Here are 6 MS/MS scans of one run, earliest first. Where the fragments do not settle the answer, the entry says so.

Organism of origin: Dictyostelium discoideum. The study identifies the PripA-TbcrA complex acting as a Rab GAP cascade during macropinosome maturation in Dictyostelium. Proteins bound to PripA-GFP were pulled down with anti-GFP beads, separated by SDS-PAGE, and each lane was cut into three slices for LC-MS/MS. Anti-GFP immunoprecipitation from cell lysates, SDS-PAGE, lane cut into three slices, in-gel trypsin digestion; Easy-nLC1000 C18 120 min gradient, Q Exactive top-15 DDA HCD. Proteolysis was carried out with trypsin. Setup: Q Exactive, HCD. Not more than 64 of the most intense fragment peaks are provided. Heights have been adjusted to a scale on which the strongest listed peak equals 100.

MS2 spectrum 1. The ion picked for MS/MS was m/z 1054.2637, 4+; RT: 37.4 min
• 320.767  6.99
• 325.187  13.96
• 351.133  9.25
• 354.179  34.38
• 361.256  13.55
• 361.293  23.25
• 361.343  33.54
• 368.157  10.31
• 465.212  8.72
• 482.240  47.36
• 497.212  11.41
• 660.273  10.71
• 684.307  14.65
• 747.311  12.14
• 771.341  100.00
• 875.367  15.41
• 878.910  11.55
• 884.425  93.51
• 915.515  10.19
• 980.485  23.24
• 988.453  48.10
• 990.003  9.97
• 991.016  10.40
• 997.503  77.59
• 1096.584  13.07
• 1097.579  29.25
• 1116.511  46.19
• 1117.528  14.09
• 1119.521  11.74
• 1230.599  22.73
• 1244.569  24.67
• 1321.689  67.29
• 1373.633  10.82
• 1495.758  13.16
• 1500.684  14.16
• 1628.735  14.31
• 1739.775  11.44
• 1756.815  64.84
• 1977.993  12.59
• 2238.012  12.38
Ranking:
  HGSTNYSQLQQQQQQPQQQPQQQSSPQVIISNNN[-17.0265]SPR	25%
  HGSTNYSQLQQQQQQPQQQPQQQSSPQVIISN[-17.0265]NNSPR	25%
  HGSTNYSQLQQQQQQPQQQPQQQSSPQVIISNN[-17.0265]NSPR	25%
Positional isomers that this scan does not fully resolve.
Assigned peaks (first sequence):
- 325.187: int(PQV)
- 354.179: int(QQP)
- 482.240: int(QQQP)
- 497.212: b5
- 660.273: b6
- 684.307: y6
- 747.311: b7
- 771.341: y7
- 875.367: b8
- 878.910: b15^2
- 884.425: y8
- 980.485: y9-NH3
- 988.453: b9
- 997.503: y9
- 1096.584: y10
- 1116.511: b10
- 1119.521: b19^2
- 1244.569: b11
- 1321.689: y12
- 1495.758: y14
- 1500.684: b13
- 1628.735: b14
- 1739.775: b15-NH3
- 1756.815: b15
- 2238.012: b19

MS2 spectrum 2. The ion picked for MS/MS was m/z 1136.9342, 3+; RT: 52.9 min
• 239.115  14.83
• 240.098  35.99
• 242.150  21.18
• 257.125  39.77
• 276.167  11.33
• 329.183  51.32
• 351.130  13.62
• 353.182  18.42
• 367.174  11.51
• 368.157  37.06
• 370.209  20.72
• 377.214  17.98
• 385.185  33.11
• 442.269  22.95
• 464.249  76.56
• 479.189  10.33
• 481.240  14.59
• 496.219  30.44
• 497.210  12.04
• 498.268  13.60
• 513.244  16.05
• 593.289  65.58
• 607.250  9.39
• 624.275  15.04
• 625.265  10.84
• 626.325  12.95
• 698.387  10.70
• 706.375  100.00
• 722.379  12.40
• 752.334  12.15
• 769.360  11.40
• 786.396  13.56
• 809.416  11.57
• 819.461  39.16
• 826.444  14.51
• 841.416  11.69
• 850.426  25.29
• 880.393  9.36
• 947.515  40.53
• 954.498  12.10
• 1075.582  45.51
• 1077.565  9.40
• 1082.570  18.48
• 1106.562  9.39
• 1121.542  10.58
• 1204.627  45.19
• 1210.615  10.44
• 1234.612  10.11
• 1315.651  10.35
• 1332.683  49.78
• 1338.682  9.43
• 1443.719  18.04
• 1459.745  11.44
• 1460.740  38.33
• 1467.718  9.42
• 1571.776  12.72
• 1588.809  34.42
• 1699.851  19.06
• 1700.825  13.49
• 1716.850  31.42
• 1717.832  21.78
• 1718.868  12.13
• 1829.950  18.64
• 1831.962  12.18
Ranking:
  SLQIQQQQQQQQLLQQQQQ[+0.9840]QQILESTTR	98%
Formula: C141H238N46O52; Calculated monoisotopic mass: 3407.7393 Da; Error: +12.2 ppm
Assigned peaks:
- 242.150: int(LQ)
- 257.125: int(QQ)
- 276.167: y2
- 329.183: b3
- 370.209: int(QIQ)
- 377.214: y3
- 385.185: int(QQQ)
- 442.269: b4
- 464.249: y4
- 498.268: int(QIQQ)
- 513.244: int(QQQQ)
- 593.289: y5
- 698.387: b6
- 706.375: y6
- 786.396: y13-NH3^2
- 809.416: b7-NH3
- 819.461: y7
- 826.444: b7
- 850.426: y14-NH3^2
- 947.515: y8
- 954.498: b8
- 1075.582: y9
- 1082.570: b9
- 1204.627: y10
- 1210.615: b10
- 1315.651: y11-NH3
- 1332.683: y11
- 1338.682: b11
- 1443.719: y12-NH3
- 1460.740: y12
- 1571.776: y13-NH3
- 1588.809: y13
- 1699.851: y14-NH3
- 1716.850: y14
- 1829.950: y15

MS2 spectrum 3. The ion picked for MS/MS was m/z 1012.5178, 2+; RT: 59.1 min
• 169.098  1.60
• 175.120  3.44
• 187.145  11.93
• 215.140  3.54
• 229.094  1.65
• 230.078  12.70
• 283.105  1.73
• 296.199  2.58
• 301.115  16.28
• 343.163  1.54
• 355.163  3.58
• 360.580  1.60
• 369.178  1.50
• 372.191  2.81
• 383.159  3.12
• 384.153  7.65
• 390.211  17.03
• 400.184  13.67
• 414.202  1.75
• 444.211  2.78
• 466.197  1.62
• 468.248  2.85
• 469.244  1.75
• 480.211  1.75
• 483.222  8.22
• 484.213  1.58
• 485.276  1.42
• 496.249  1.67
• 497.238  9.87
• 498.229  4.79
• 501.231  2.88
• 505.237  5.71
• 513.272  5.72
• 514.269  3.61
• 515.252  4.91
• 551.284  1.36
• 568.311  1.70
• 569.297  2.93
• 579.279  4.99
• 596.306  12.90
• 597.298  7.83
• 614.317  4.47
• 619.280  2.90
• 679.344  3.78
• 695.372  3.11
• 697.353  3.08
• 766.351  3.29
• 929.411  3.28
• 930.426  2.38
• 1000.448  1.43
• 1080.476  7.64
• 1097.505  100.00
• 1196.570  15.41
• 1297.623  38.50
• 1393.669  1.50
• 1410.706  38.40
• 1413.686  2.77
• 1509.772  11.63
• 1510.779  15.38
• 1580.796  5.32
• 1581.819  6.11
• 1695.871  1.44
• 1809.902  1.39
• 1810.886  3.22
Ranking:
  TIN[+0.9840]NAVITVPAYFNDSQR	65%
  TINN[+0.9840]AVITVPAYFNDSQR	30%
Positional isomers that this scan does not fully resolve.
Assigned peaks (first sequence):
- 169.098: int(PA)
- 175.120: y1
- 187.145: a2
- 215.140: b2
- 230.078: int(N[+0.9840]N)
- 301.115: int(N[+0.9840]NA)
- 343.163: int(IN[+0.9840]N)
- 390.211: y3
- 400.184: int(N[+0.9840]NAV)
- 414.202: int(IN[+0.9840]NA)
- 444.211: b4
- 497.238: b5-H2O
- 505.237: y4
- 515.252: b5
- 596.306: b6-H2O
- 614.317: b6
- 619.280: y5
- 766.351: y6
- 929.411: y7
- 1000.448: y8
- 1080.476: y9-NH3
- 1097.505: y9
- 1196.570: y10
- 1297.623: y11
- 1393.669: y12-NH3
- 1410.706: y12
- 1509.772: y13
- 1510.779: y13 M+1

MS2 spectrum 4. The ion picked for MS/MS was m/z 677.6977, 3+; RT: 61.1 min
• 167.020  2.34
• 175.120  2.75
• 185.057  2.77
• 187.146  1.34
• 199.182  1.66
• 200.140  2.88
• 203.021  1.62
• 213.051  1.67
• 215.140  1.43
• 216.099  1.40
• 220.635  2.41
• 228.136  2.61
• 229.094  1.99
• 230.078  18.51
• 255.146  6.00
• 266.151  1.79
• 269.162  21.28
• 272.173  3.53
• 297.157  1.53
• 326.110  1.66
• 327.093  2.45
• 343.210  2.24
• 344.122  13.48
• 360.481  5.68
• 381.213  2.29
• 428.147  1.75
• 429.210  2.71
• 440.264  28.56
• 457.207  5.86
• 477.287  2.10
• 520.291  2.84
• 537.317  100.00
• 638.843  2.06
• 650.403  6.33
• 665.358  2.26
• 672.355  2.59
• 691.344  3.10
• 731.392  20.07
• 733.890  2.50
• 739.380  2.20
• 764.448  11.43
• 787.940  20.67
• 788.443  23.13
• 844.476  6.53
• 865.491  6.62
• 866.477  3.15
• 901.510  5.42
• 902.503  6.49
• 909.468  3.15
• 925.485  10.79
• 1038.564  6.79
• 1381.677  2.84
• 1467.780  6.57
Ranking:
  DNNLLGKFELTNIPPAPR with a sodium ion in place of a proton (+21.982 Da); the site is not settled	90%
Assigned peaks:
- 175.120: y1
- 187.146: int(LT-CO)
- 200.140: int(NL-CO)
- 213.051: b2-NH3
- 215.140: int(LT)
- 216.099: int(TN)
- 220.635: y4^2
- 228.136: int(NL)
- 229.094: int(NN)
- 230.078: b2
- 255.146: y2-NH3
- 266.151: int(PPA)
- 269.162: y5^2
- 272.173: y2
- 326.110: b3-H2O
- 327.093: b3-NH3
- 343.210: y3
- 344.122: b3
- 429.210: a4
- 440.264: y4
- 457.207: b4
- 520.291: y5-NH3
- 537.317: y5
- 638.843: y11^2
- 650.403: y6
- 691.344: b12^2
- 731.392: y13^2
- 764.448: y7
- 787.940: y14^2
- 788.443: y14^2 M+1
- 844.476: y15^2
- 865.491: y8
- 901.510: y16^2
- 1381.677: b12

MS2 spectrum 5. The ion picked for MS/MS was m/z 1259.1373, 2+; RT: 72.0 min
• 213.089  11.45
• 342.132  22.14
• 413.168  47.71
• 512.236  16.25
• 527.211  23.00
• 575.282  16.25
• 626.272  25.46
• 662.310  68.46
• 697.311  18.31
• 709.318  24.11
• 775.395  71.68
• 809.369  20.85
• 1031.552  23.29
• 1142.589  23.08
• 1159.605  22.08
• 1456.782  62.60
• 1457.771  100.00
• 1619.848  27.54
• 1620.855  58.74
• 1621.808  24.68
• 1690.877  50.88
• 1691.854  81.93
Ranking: none found

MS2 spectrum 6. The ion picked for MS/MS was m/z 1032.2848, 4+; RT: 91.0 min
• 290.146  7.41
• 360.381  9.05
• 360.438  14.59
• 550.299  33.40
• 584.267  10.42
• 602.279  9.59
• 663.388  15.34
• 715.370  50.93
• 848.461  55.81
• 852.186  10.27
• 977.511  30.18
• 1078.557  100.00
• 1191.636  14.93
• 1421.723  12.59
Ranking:
  N[+0.9840]GSITQIPILTM[+15.9949]PNDDITHPIPDLTGYITEGQIFIDR	90%
Formula: C183H289N45O61S; Calculated monoisotopic mass: 4125.0616 Da; Error: +11.7 ppm
Assigned peaks:
- 290.146: y2
- 550.299: y4
- 584.267: b6-H2O
- 602.279: b6
- 663.388: y5
- 715.370: b7
- 848.461: y7
- 977.511: y8
- 1078.557: y9
- 1191.636: y10